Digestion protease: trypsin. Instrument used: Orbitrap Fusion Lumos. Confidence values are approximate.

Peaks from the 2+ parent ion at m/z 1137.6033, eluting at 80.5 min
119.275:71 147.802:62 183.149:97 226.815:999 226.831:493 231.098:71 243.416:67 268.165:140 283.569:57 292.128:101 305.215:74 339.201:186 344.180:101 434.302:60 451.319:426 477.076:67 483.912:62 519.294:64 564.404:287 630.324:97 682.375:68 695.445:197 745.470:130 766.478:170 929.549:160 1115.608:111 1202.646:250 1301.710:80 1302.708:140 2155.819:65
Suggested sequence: TELPIGAYQVSGEYAMIK[TMTpro]
Estimated probability: 0.50
Not ruled out: TELPLGAYQVSGEYAMIK[TMTpro] 0.50
What each peak is, taking the likeliest candidate:
- 231.098: b2
- 268.165: internal PIG
- 292.128: internal GAY
- 305.215: cleaved tag
- 339.201: internal PIGA
- 344.180: b3
- 451.319: y1
- 564.404: y2
- 630.324: internal PIGAYQ
- 682.375: b7
- 695.445: y3
- 766.478: y4
- 929.549: y5
- 1115.608: y7
- 1202.646: y8
- 1301.710: y9